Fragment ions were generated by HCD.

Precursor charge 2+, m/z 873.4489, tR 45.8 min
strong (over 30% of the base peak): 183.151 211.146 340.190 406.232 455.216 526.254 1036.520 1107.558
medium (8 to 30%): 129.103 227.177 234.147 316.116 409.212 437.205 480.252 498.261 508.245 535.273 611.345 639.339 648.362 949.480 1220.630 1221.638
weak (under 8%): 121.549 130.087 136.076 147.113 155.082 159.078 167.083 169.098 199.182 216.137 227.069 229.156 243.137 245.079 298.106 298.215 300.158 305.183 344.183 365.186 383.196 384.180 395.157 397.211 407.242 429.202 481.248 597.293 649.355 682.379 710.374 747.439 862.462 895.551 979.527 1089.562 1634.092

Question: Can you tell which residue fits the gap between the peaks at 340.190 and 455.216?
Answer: Observed difference: 115.026. Matching residue: aspartate (D). Residue mass: 115.027.

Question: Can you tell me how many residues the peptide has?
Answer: Number of residues: 17.

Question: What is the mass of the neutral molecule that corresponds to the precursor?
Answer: The value is 1744.883 Da, the product of (m/z − 1.00728) and 2.

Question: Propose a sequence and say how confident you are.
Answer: {"PIEDAIASSDVLETASK": "very strong"}

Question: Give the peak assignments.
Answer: 129.10 [y(1)-H2O], 130.09 [y(1)-NH3], 147.11 [y(1)], 159.08 [int AS], 183.15 [a(2)], 211.15 [b(2)], 216.14 [y(2)-H2O], 227.07 [int ED-H2O], 234.15 [y(2)], 243.14 [int IE], 245.08 [int ED], 298.11 [int EDA-H2O], 300.16 [int DAI], 305.18 [y(3)], 316.12 [int EDA], 340.19 [b(3)], 344.18 [int LET], 406.23 [y(4)], 429.20 [int IEDA], 437.21 [b(4)-H2O], 455.22 [b(4)], 498.26 [a(5)], 508.25 [b(5)-H2O], 526.25 [b(5)], 535.27 [y(5)], 611.35 [a(6)], 639.34 [b(6)], 648.36 [y(6)], 682.38 [a(7)], 710.37 [b(7)], 747.44 [y(7)], 862.46 [y(8)], 949.48 [y(9)], 1036.52 [y(10)], 1089.56 [y(11)-H2O], 1107.56 [y(11)], 1220.63 [y(12)], 1221.64 [y(12) iso1]

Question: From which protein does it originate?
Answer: HBS1-like protein (HBS1L, Q9Y450), residues 198 to 214.